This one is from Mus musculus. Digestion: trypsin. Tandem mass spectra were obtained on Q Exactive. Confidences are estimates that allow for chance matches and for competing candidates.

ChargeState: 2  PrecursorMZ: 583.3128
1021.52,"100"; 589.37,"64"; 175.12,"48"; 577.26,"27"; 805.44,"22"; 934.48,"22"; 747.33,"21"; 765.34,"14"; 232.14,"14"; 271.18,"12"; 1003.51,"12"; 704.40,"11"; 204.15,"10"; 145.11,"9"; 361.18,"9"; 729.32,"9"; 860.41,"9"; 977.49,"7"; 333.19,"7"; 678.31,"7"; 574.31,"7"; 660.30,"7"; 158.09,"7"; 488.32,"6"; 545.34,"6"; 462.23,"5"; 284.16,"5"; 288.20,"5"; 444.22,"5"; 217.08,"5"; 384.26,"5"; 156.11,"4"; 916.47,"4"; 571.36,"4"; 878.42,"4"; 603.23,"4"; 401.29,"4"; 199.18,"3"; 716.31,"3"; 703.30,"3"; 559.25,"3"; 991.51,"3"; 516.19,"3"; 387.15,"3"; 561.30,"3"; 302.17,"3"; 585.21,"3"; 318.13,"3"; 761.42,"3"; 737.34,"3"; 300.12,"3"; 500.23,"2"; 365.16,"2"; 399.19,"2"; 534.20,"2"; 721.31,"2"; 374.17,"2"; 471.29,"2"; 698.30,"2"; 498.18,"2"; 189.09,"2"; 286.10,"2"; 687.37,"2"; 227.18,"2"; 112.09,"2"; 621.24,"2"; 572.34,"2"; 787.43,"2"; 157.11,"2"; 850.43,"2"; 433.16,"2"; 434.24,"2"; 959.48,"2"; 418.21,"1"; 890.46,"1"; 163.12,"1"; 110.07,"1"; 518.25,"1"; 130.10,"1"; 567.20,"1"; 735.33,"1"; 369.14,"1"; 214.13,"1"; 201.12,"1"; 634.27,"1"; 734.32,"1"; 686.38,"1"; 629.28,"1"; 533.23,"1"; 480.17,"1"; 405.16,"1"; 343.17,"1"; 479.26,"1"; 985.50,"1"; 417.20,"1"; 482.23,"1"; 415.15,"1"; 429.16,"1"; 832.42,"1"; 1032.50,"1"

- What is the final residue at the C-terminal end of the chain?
  R, that is, arginine.

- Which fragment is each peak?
  175.12  y1 +R
288.20  y2 +I
401.29  y3 +L
488.32  y4 +S
589.37  y5 +T
704.40  y6 +D
805.44  y7 +T
934.48  y8 +E
232.14  b1 +[iTRAQ4plex]-S
361.18  b2 +E
462.23  b3 +T
577.26  b4 +D
678.31  b5 +T
765.34  b6 +S
878.42  b7 +L
991.51  b8 +I
157.11  y1-H2O
158.09  y1-NH3
271.18  y2-NH3
384.26  y3-NH3
471.29  y4-NH3
571.36  y5-H2O
572.34  y5-NH3
686.38  y6-H2O
687.37  y6-NH3
787.43  y7-H2O
916.47  y8-H2O
343.17  b2-H2O
444.22  b3-H2O
559.25  b4-H2O
660.30  b5-H2O
747.33  b6-H2O
860.41  b7-H2O
204.15  a1
333.19  a2
434.24  a3
737.34  a6
850.43  a7
574.31  precursor-H2O 2+
189.09  int. TS
199.18  int. LI-CO
201.12  int. SL
217.08  int. TD
227.18  int. LI
284.16  int. TSL-H2O
300.12  int. TDT-H2O
302.17  int. TSL
318.13  int. TDT
405.16  int. TDTS
417.20  int. DTSL
112.09  imm R-NH3
145.11  whole tag

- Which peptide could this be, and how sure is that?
  1. [iTRAQ4plex]-SETDTSLIR (confident, 99%)